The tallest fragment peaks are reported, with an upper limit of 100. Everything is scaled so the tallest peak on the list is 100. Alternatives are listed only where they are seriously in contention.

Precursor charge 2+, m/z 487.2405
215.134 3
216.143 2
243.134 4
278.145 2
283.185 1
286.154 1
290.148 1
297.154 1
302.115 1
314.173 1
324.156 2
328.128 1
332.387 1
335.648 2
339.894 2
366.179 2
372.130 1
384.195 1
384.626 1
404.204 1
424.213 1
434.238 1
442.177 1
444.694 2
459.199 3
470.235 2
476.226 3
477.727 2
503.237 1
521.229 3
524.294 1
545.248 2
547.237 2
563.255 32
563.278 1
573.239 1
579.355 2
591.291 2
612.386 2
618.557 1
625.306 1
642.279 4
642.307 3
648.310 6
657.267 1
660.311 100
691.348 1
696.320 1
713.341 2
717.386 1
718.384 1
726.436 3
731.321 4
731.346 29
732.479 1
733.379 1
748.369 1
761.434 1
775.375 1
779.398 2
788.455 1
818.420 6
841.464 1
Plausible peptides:
- ELAPSWDR - 99%
Mods: none
Calculated mass: 972.4665 Da
Matched intensity: 67%
Backbone bonds with an ion: 5 of 7
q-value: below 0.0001
From protein: Acylamino-acid-releasing enzyme (CCNA_02065, A0A0H3C9P9)
Protein's organism: Caulobacter vibrioides
Order not shown by the fragments: E1-L2, D7-R8
Fragment assignments:
mz,ion
290.148,y2
476.226,y3
563.255,y4
660.311,y5
731.346,y6
366.179,y6²⁺
243.134,b2
314.173,b3
459.199,y3-NH3
545.248,y4-H2O
642.307,y5-H2O
713.341,y6-H2O
302.115,int WD

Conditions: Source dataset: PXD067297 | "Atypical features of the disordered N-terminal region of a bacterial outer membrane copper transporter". The sample comes from Caulobacter vibrioides NA1000. Experimental condition: strain: NA1000; medium: PYE. Digestion: trypsin. Instrument of acquisition: timsTOF Pro.